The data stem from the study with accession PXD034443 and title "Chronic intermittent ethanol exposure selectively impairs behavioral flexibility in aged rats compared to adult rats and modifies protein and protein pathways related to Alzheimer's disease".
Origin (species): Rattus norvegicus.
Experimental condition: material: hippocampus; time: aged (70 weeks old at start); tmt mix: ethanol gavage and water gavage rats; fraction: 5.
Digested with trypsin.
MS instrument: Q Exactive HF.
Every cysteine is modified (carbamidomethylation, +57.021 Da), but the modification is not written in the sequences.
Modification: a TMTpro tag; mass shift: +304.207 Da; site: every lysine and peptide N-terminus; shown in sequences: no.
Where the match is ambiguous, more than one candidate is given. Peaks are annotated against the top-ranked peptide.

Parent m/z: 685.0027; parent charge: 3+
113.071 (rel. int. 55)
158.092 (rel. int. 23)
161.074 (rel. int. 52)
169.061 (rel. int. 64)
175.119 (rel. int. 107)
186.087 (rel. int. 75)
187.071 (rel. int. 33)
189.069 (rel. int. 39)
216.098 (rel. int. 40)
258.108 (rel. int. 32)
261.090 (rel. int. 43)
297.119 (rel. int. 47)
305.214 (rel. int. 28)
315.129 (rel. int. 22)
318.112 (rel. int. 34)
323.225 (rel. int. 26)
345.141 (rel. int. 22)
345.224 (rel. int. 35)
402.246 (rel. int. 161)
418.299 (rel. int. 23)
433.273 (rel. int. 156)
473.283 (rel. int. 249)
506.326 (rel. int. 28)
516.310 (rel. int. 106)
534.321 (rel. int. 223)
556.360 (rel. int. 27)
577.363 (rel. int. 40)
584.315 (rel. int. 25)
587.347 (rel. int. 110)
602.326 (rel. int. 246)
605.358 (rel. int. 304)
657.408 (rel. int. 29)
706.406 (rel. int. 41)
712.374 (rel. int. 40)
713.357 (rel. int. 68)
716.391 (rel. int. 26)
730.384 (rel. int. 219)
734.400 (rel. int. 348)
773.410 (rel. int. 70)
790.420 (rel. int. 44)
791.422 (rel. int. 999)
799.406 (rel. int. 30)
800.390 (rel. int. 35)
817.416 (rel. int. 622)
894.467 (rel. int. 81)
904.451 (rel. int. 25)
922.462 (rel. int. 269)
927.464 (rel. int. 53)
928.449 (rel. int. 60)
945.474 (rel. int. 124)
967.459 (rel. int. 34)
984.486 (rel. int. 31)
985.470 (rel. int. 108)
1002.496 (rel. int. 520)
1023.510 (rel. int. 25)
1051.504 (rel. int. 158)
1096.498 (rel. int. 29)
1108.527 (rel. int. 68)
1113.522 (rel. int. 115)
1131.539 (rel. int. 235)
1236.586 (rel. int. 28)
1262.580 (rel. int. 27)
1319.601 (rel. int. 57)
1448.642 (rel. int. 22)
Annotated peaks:
175.119,y1
345.224,y3
402.246,y4
473.283,y5
602.326,y6
730.384,y7
817.416,y8
945.474,y9
1002.496,y10
1131.539,y11
1262.580,y12
1319.601,y13
1448.642,y14
433.273,b1
534.321,b2
605.358,b3
734.400,b4
791.422,b5
922.462,b6
1051.504,b7
1108.527,b8
1236.586,b9
158.092,y1-NH3
584.315,y6-H2O
712.374,y7-H2O
713.357,y7-NH3
799.406,y8-H2O
800.390,y8-NH3
927.464,y9-H2O
928.449,y9-NH3
984.486,y10-H2O
985.470,y10-NH3
1113.522,y11-H2O
516.310,b2-H2O
587.347,b3-H2O
716.391,b4-H2O
773.410,b5-H2O
904.451,b6-H2O
506.326,a2
577.363,a3
706.406,a4
894.467,a6
1023.510,a7
161.074,internal GM-CO
169.061,internal EG-H2O
186.087,internal GQ
187.071,internal EG
189.069,internal GM
216.098,internal QS
258.108,internal QE
261.090,internal ME
297.119,internal EGQ-H2O
315.129,internal EGQ
318.112,internal EGM
345.141,internal SQE
305.214,whole tag
Candidate: QTAEGMEGQSQEAGGLR (confidence 99%)
Mods: only the fixed ones
Formula: C76[13C]7H138N24[15N]2O32S
Calculated monoisotopic mass: 2051.9867 Da
Cleavages seen: 15 of 16
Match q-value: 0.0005
Taxon: Rattus norvegicus